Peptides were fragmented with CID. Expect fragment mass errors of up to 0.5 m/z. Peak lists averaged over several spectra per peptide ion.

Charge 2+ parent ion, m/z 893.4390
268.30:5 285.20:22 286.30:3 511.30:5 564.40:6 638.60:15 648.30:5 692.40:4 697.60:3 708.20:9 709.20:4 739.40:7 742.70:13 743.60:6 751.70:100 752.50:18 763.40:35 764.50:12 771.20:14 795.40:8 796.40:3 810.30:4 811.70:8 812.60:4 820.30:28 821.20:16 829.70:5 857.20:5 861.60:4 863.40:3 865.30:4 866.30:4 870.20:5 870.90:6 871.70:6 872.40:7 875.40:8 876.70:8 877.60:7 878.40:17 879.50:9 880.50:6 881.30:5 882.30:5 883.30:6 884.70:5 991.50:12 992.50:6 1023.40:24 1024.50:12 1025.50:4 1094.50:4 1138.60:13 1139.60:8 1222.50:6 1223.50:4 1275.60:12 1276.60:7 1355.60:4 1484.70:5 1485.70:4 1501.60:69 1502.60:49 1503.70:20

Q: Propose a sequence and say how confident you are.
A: FHPEHFLDAQGNFVK
P(correct): 99%
Other contenders: none

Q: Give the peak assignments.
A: b2 at 285.20 | b4 at 511.30 | y5 at 564.40 | y11++ at 638.60 | b5 at 648.30 | y6 at 692.40 | y13++ at 751.70 | y7 at 763.40 | y7 isotope at 764.50 | b6 at 795.40 | b6 isotope at 796.40 | b14++ or y14++ at 820.30 | y8 at 878.40 | y8 isotope at 879.50 | y9 at 991.50 | y9 isotope at 992.50 | b8 at 1023.40 | b8 isotope at 1024.50 | b9 at 1094.50 | y10 at 1138.60 | y10 isotope at 1139.60 | b10 at 1222.50 | b10 isotope at 1223.50 | y11 at 1275.60 | y11 isotope at 1276.60 | y13-NH3 at 1484.70 | y13-NH3 isotope at 1485.70 | y13 at 1501.60 | y13 isotope at 1502.60

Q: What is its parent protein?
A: Cytochrome P450 2D26 (Cyp2d26, P10634), residues 418 to 432; it is shared, with other genes numbering 4.

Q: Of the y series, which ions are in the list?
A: y5, y6, y7, y8, y9, y10, y11 and y13.